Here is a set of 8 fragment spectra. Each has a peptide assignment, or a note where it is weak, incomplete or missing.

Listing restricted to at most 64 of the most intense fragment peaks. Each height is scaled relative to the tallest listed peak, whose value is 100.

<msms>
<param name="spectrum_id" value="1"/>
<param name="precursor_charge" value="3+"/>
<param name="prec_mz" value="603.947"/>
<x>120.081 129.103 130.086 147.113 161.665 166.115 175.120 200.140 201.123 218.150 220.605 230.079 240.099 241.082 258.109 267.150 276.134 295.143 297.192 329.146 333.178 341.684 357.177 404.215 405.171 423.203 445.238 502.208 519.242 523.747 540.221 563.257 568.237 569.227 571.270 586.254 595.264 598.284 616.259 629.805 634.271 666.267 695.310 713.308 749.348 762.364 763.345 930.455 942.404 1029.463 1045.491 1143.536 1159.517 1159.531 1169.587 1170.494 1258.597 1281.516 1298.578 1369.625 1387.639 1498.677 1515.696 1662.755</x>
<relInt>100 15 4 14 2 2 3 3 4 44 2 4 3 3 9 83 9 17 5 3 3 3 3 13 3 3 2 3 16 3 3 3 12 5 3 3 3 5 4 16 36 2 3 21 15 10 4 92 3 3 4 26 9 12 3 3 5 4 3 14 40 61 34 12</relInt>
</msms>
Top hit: FFQEVNDPAKN(+0.98)DADAK
Confidence: almost certain
Elemental formula: C79H116N20O29
Protein: Very long-chain specific acyl-CoA dehydrogenase, mitochondrial (LOC113500974, A0A7E5WBC8)
Ions assigned: imm(F) (120.081) | y9 (930.455) | a2 (267.150) | y14-NH3 (1498.677) | y2 (218.150) | y13 (1387.639) | y6 (634.271) | y14 (1515.696) | b2 (295.143) | y12^2+ (629.805) | y5 (519.242) | y14-H2O^2+ (749.348) | y1-H2O (129.103) | y1 (147.113) | y13-H2O (1369.625) | y4 (404.215) | y15 (1662.755) | y7 (762.364) | int FQ (276.134) | int QE (258.109) | y11 (1159.517) | y12 (1258.597) | int PAK (297.192) | int PAKN(+0.98)DA (598.284) | y2-NH3 (201.123) | y1-NH3 (130.086) | y10 (1045.491) | int ND (230.079) | y6-H2O (616.259) | int QE-H2O (240.099) | int QEV (357.177) | y2-H2O (200.140) | b12-NH3^2+ (695.310) | b3 (423.203) | y3 (333.178) | int VND (329.146)

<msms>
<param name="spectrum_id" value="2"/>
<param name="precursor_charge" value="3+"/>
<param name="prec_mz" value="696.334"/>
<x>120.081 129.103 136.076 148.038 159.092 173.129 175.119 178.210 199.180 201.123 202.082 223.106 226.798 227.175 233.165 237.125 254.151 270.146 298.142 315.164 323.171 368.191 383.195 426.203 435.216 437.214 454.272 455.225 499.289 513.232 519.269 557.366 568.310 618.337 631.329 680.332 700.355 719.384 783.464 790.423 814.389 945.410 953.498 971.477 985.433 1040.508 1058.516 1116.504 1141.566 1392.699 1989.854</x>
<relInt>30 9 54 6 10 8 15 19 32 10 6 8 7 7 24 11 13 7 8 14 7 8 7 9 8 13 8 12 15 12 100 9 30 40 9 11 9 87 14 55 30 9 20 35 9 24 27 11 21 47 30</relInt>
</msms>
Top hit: LFTSHNNMTSYATVWASR selected as M+1
Confidence: almost certain
Elemental formula: C92H136N26O28S
Ions assigned: y4 (519.269) | y6 (719.384) | y7 (790.423) | imm(Y) (136.076) | y5 (618.337) | b7 (814.389) | imm(F) (120.081) | a2 (233.165) | y9 (1040.508) | y10 (1141.566) | y1 (175.119) | int TV (201.123) | imm(W) (159.092) | int TV-CO (173.129)

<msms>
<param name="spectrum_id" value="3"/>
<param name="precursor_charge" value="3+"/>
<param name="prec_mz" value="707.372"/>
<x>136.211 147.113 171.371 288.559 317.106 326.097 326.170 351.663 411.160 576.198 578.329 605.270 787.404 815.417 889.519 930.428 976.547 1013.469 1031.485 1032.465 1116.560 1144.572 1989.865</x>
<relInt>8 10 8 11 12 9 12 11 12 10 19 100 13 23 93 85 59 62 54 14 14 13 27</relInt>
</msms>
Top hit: RFN(+0.98)GEPIDTISPTLGFNIK
Confidence: highly likely
Elemental formula: C96H150N24O30
Ions assigned: b5 (605.270) | y8 (889.519) | b8 (930.428) | b9-H2O (1013.469) | y9 (976.547) | b9 (1031.485) | b7 (815.417) | y5 (578.329) | b10 (1144.572) | int PID (326.170) | b6^2+ (351.663) | y1 (147.113)

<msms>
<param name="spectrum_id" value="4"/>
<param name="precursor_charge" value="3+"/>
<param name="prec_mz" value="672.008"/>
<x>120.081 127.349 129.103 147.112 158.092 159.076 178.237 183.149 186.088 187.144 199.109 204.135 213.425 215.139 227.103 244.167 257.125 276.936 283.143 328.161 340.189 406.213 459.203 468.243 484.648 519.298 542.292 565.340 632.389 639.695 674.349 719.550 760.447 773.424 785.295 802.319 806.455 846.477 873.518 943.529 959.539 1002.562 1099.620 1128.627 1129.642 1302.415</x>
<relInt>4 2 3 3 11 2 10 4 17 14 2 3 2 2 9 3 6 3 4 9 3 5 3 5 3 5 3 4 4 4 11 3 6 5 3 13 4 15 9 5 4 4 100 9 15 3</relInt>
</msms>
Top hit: NAAAMNNN(+0.98)LPEIQLLQMK
Confidence: about even
Competing matches: NAAAMN(+0.98)NNLPEIQLLQMK, less likely; NAAAMNN(+0.98)NLPEIQLLQMK, less likely
Protein: Mitochondrial inner membrane protein OXA1L (LOC113503518, A0A7E5WLX1)
Ions assigned for the leading candidate: y9 (1099.620) | b2 (186.088) | b8 (802.319) | a2 (158.092) | y7 (873.518) | int PE (227.103) | b4 (328.161) | b3 (257.125) | y6 (760.447) | y4 (519.298) | y3 (406.213) | int PEIQ (468.243) | y8 (1002.562) | y5 (632.389) | y1 (147.112) | b8-NH3 (785.295) | b5 (459.203) | int LPE (340.189) | y1-H2O (129.103) | int PE-CO (199.109)

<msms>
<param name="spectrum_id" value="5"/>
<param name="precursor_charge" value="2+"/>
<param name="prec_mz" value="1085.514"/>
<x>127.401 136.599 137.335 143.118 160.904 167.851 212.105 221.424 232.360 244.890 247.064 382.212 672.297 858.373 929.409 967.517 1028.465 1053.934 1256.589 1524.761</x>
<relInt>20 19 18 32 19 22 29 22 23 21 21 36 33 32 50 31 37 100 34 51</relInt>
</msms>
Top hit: AVQTMDGPILDVAWHDDGTK selected as M+1
Confidence: highly likely
Elemental formula: C94H145N25O32S
Protein: mRNA export factor (LOC113494401, A0A7E5VJP8)
Ions assigned: y8 (929.409) | b4-H2O (382.212) | y11 (1256.589) | y6 (672.297) | a2 (143.118) | y7 (858.373)

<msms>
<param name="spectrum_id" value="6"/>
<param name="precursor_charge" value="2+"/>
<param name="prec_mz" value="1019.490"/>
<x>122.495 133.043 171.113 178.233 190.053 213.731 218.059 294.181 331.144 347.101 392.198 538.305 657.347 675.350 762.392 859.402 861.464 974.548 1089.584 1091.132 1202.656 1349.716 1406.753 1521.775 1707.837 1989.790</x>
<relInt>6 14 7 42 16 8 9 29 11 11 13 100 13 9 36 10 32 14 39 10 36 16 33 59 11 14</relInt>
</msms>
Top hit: LGC(+57.02)GEN(+0.98)GFLDIVSHPFFK
Confidence: highly likely
Elemental formula: C94H136N22O27S
Ions assigned: y4 (538.305) | y13 (1521.775) | y9 (1089.584) | y10 (1202.656) | y6 (762.392) | y12 (1406.753) | y7 (861.464) | y2 (294.181) | y11 (1349.716) | imm(C(cam)) (133.043) | y8 (974.548) | int PFF (392.198) | int C(+57.02)GE (347.101) | b3 (331.144) | y15 (1707.837) | int GC(+57.02) (218.059) | b2 (171.113)

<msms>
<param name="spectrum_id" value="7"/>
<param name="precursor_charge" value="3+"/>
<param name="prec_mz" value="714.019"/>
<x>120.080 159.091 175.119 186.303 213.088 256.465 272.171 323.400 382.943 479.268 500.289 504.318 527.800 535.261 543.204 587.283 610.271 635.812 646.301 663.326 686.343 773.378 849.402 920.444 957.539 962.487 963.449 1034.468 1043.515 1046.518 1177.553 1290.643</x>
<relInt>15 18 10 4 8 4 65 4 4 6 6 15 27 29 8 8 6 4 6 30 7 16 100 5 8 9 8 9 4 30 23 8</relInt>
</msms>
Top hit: KYLVPDTNDMIWQTQMR selected as M+1
Confidence: highly likely
Elemental formula: C94H147N25O28S2
Ions assigned: y6 (849.402) | b9 (1046.518) | y5 (663.326) | y4 (535.261) | b10 (1177.553) | imm(W) (159.091) | b4 (504.318) | y1 (175.119) | y7 (962.487) | int PD (213.088) | b11 (1290.643) | int PDTND (543.204) | y5-NH3 (646.301)

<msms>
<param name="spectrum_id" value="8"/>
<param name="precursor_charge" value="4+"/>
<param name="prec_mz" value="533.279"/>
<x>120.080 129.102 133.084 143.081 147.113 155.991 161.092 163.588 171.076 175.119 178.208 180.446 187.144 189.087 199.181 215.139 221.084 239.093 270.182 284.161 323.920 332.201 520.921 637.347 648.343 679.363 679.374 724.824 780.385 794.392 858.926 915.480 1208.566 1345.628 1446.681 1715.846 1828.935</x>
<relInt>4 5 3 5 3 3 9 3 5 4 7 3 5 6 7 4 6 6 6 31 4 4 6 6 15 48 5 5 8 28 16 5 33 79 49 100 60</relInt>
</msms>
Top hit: STLLGVLTHGELDN(+0.98)GRGYAR
Confidence: almost certain
Elemental formula: C91H148N28O31
Ions assigned: y16 (1715.846) | y12 (1345.628) | y17 (1828.935) | y13 (1446.681) | y6 (679.363) | y11 (1208.566) | b3-H2O (284.161) | y7 (794.392) | a2 (161.092) | y14^2+ (780.385) | b2 (189.087) | int LGV (270.182) | b2-H2O (171.076) | int TL-CO (187.144) | int TL (215.139) | y1 (175.119)

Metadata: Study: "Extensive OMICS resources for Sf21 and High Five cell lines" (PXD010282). Species listed for the study: Spodoptera frugiperda and Trichoplusia ni. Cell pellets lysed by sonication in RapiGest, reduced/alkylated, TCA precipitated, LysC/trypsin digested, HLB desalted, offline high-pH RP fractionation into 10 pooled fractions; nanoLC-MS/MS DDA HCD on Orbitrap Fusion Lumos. Enzymatic digestion was performed using trypsin. Processing: isotope clusters collapsed and converted to charge 1; other peaks left as measured.